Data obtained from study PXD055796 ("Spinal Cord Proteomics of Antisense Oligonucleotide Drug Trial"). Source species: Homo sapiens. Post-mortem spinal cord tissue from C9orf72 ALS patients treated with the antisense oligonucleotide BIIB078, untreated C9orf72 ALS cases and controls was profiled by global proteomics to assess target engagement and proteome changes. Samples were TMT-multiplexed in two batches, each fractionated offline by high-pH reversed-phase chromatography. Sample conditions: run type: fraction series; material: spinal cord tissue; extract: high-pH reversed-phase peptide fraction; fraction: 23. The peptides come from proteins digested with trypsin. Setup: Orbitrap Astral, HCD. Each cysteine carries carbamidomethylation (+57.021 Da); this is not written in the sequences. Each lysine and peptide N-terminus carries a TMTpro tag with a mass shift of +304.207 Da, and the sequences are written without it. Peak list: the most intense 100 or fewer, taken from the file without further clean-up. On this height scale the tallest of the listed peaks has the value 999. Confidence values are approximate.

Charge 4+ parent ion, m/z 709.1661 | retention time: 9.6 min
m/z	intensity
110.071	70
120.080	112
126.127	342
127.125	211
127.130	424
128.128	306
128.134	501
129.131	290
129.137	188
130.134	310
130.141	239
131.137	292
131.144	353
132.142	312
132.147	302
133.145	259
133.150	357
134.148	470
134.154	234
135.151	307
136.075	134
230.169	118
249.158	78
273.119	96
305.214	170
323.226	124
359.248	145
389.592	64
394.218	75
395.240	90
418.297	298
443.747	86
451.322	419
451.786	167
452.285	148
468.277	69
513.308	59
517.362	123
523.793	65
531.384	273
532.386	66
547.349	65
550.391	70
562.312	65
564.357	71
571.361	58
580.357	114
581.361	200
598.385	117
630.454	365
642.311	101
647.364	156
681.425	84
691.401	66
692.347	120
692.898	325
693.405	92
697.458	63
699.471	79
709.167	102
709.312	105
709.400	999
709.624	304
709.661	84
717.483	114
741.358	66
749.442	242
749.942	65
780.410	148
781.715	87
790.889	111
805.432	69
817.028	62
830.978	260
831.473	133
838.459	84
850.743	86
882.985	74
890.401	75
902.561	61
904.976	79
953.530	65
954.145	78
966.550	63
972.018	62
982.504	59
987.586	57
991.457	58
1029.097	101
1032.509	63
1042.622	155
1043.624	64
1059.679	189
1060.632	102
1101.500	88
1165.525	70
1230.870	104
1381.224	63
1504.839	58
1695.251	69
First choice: LLVSQGASIYIENKEEK
ID confidence: 99%
Other contenders: nothing close
Theoretical neutral mass: 2832.6418 Da
Mass error: -2.3 ppm
Intensity explained: 61%
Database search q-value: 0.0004
Source protein: 26S proteasome non-ATPase regulatory subunit 10 (PSMD10, O75832)
Order not fixed by the main ion series: Q5-G6, A7-S8, E12-N13, K14-E15
Peaks accounted for: 451.322 = y1, 580.357 = y2, 571.361 = y4 2+, 692.898 = y6 2+, 749.442 = y7 2+, 830.978 = y8 2+, 966.550 = y11 2+, 418.297 = b1, 531.384 = b2, 630.454 = b3, 717.483 = b4, 902.561 = b6, 1060.632 = b8, 691.401 = y3-H2O, 699.471 = b4-H2O, 1042.622 = b8-H2O, 709.167 = parent 4+, 273.119 = internal SQG, 805.432 = internal ENKE, 136.075 = imm Y, 305.214 = whole tag, 126.127 = tag reporter, 127.125 = tag reporter, 127.130 = tag reporter, 128.128 = tag reporter, 128.134 = tag reporter, 129.131 = tag reporter, 129.137 = tag reporter, 130.134 = tag reporter, 130.141 = tag reporter, 131.137 = tag reporter, 131.144 = tag reporter, 132.142 = tag reporter, 132.147 = tag reporter, 133.145 = tag reporter, 133.150 = tag reporter, 134.148 = tag reporter, 134.154 = tag reporter, 135.151 = tag reporter, 532.386 = b2 isotope, 693.405 = y6 2+ isotope, 749.942 = y7 2+ isotope, 831.473 = y8 2+ isotope, 1043.624 = b8-H2O isotope